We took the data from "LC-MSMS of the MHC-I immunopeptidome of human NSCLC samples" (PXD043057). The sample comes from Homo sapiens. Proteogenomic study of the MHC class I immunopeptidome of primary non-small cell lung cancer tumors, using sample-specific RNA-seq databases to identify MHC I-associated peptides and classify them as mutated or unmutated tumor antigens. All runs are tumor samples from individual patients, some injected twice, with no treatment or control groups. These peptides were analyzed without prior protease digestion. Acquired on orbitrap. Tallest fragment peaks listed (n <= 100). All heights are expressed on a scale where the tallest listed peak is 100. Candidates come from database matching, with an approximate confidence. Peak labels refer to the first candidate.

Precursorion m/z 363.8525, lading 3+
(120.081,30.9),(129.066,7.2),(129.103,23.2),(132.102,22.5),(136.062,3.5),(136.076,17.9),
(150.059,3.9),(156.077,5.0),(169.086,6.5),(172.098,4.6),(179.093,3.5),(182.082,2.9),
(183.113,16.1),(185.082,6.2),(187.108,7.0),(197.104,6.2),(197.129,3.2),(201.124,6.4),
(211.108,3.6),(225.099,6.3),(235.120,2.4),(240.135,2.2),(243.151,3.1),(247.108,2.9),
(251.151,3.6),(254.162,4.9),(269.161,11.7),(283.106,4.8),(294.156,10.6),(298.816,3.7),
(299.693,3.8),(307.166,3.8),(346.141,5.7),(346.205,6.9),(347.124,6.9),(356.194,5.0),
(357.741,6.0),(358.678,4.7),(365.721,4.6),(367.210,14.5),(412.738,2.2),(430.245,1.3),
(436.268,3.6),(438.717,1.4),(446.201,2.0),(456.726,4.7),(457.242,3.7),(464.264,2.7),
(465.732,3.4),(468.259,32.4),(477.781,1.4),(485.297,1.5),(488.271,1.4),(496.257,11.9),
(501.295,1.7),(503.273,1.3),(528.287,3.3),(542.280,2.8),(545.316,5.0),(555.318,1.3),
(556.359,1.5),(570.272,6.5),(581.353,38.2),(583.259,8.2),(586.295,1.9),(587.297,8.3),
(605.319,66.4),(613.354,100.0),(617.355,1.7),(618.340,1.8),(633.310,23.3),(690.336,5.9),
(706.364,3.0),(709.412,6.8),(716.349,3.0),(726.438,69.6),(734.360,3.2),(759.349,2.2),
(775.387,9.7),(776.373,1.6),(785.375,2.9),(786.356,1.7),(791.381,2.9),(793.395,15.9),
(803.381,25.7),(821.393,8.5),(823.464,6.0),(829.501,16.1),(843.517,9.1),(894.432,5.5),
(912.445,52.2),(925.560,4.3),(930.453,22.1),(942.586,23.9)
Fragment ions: 132.102 = y1, 269.161 = y2, 356.194 = y3, 457.242 = y4, 211.108 = b2, 367.210 = b3, 496.257 = b4, 633.310 = b5, 734.360 = b6, 821.393 = b7, 251.151 = y2-H2O, 716.349 = b6-H2O, 358.678 = b6-H2O²⁺, 803.381 = b7-H2O, 183.113 = a2, 468.259 = a4, 605.319 = a5, 706.364 = a6, 793.395 = a7
Best hit: (pyro)-QVREHTSHL (99%)
Modified residues: cyclisation to pyroglutamate on the N-terminus
Error: -0.6 ppm
Explained intensity: 29%
Backbone bonds with an ion: 7 of 8
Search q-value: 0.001
Protein match: Ribosome-binding protein 1 (RRBP1, Q9P2E9)
Location: 1193-1201
Protein's organism: Homo sapiens
Residues the ladder does not order: Q1-V2